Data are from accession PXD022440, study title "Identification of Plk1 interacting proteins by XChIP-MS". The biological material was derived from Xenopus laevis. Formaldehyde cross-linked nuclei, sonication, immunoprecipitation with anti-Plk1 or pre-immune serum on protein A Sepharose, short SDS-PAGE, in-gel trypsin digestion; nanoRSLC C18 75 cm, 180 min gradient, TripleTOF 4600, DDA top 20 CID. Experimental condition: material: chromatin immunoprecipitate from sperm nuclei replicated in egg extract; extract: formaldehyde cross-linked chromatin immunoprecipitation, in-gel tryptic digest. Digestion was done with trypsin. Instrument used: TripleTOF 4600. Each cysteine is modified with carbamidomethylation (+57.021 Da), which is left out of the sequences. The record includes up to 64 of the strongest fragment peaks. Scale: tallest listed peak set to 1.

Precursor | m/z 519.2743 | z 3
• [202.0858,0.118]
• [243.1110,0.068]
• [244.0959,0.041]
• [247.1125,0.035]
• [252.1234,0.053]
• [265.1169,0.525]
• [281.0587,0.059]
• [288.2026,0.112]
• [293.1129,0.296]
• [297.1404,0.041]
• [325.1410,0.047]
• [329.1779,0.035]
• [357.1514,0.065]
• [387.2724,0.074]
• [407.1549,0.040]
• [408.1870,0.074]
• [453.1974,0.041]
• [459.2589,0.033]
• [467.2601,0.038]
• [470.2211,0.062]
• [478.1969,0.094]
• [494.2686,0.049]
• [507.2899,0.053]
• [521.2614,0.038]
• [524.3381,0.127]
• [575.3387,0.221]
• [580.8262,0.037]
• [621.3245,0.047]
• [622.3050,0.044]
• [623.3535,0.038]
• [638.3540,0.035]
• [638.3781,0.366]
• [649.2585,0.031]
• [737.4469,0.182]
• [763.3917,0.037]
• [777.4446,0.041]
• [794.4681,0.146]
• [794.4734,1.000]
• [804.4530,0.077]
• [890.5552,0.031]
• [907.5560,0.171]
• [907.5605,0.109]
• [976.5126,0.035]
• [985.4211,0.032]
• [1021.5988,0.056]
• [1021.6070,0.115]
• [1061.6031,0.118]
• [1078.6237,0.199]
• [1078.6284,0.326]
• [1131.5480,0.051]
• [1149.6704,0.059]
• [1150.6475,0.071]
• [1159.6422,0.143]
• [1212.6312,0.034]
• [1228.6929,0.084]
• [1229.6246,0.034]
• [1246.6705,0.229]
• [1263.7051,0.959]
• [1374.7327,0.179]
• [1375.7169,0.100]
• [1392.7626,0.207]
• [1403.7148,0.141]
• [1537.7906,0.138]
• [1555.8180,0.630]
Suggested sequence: YENAGNLGVNHVLR
P(correct): 0.99
Mods: none
Formula: C67H106N22O21
Theoretical neutral mass: 1554.7903 Da
Bond coverage: 12 of 13
Precursor neutral mass: 1554.801 Da
What each peak is:
  288.2026 y2
  387.2724 y3
  524.3381 y4
  638.3781 y5
  737.4469 y6
  794.4681 y7
  907.5560 y8
  1021.5988 y9
  1078.6237 y10
  1149.6704 y11
  575.3387 y11++
  1263.7051 y12
  1392.7626 y13
  293.1129 b2
  407.1549 b3
  478.1969 b4
  649.2585 b6
  777.4446 y7-NH3
  1061.6031 y10-NH3
  1246.6705 y12-NH3
  1374.7327 y13-H2O
  1375.7169 y13-NH3
  265.1169 a2
  1555.8180 p
  243.1110 internal NAG
  244.0959 internal EN
  357.1514 internal NAGN